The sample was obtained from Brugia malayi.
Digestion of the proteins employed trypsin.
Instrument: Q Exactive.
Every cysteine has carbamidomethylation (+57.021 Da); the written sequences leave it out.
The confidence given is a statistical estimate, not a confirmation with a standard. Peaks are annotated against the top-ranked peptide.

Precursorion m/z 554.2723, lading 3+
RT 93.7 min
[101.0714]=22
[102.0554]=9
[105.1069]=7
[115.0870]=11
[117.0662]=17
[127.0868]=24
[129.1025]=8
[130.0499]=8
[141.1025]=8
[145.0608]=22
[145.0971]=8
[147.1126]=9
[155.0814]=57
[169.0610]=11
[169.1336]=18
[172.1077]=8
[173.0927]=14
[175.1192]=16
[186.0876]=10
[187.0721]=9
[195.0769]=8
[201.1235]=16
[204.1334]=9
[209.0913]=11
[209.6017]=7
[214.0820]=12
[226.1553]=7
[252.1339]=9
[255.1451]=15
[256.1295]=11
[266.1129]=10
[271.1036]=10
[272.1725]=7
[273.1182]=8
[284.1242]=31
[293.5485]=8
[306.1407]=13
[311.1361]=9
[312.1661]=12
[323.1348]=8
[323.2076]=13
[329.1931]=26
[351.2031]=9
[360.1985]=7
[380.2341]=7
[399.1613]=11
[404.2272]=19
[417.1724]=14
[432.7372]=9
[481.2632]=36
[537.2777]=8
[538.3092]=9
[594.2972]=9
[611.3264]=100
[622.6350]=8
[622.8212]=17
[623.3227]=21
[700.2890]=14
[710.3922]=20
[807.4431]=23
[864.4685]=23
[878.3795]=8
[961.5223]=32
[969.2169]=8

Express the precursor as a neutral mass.
Take the m/z, subtract 1.00728, multiply what remains by 3, and you get 1659.795 Da.

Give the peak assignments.
y1 at 175.1192, y2 at 272.1725, y3 at 329.1931, y6 at 611.3264, y7 at 710.3922, y8 at 807.4431, y8++ at 404.2272, y9 at 864.4685, y9++ at 432.7372, y10 at 961.5223, y10++ at 481.2632, y13++ at 622.8212, b2 at 145.0608, b5 at 417.1724, b8 at 700.2890, y2-NH3 at 255.1451, y3-NH3 at 312.1661, y5-NH3 at 537.2777, y6-NH3 at 594.2972, b3-H2O at 214.0820, b4-H2O at 271.1036, b5-H2O at 399.1613, a2 at 117.0662, int(PG-CO) at 127.0868, int(PG) at 155.0814, int(GE-H2O) at 169.0610, int(GQ) at 186.0876, int(GE) at 187.0721, int(PGP) at 252.1339, int(PGE-H2O) at 266.1129, int(SGQ) at 273.1182, int(PGE) at 284.1242, int(PGPV) at 351.2031, Imm-Q at 101.0714, Imm-E at 102.0554, y13++ M+1 at 623.3227

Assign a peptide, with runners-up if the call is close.
GSSGQPGEPGPVGPQGPR (prob. 0.99)

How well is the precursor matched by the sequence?
By calculation the m/z is 554.2728, which means an error of -0.9 ppm.

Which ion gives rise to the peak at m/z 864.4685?
That peak, m/z 864.4685, is y9: the last 9 residues (GPVGPQGPR), charge 1+.

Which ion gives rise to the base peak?
Ion: y6. m/z: 611.3264. Corresponds to the last 6 residues (GPQGPR), charge 1+.